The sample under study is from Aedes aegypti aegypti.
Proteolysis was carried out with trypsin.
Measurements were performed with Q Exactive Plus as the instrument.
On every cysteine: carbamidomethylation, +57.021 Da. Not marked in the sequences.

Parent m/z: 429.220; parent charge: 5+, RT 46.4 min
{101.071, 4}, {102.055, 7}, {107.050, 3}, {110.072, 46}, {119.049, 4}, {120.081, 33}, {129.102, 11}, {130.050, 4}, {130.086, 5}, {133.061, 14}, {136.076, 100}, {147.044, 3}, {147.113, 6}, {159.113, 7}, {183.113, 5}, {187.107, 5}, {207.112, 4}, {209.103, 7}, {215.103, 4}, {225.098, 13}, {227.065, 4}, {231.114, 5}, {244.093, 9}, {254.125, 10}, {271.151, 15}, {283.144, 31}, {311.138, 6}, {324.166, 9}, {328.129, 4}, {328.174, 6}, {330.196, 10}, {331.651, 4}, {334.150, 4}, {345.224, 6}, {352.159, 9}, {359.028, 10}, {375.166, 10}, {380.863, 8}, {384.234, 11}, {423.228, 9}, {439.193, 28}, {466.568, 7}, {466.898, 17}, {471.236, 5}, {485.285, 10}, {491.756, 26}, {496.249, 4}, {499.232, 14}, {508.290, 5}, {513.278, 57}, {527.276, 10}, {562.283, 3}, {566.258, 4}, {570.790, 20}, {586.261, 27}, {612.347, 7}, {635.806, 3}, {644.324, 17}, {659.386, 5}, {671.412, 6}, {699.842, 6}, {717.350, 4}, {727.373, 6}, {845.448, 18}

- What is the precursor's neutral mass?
  M = (m/z − 1.00728) × 5 = 2141.064 Da.

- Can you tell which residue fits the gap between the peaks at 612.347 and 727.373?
  The interval measures 115.026 and matches aspartate (D), residue mass 115.027.

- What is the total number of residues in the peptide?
  Number of residues: 19.

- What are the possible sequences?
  {"NRLEVDQFSAHGETRPTGK": 0.99}

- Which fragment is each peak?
  immonium Q (101.071), immonium E (102.055), immonium H (110.072), immonium F (120.081), y(1)-H2O (129.102), y(1)-NH3 (130.086), y(1) (147.113), y(2)-NH3 (187.107), internal-AH (209.103), internal-VD (215.103), internal-DQ (244.093), b(2)-NH3 (254.125), b(2) (271.151), y(9)^3+ (328.174), y(6)^2+ (330.196), y(11)^3+ (380.863), b(3) (384.234), y(8)^2+ (423.228), a(4) (485.285), y(9)^2+ (491.756), b(4)-NH3 (496.249), b(4) (513.278), y(10)^2+ (527.276), y(11)-NH3^2+ (562.283), y(11)^2+ (570.790), b(5) (612.347), y(12)-NH3^2+ (635.806), y(12)^2+ (644.324), y(6) (659.386), y(13)-NH3^2+ (699.842), b(6) (727.373), y(8) (845.448)

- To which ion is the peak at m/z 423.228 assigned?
  Ion: y(8)^2+. m/z: 423.228. Corresponds to the last 8 residues (GETRPTGK), charge 2+.

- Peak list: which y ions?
  y1, y6, y8, y9, y10, y11 and y12.

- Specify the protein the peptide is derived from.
  Uncharacterized protein (5575043, A0A6I8TRR8), residues 4487 to 4505; number of other genes with the same peptide: 1.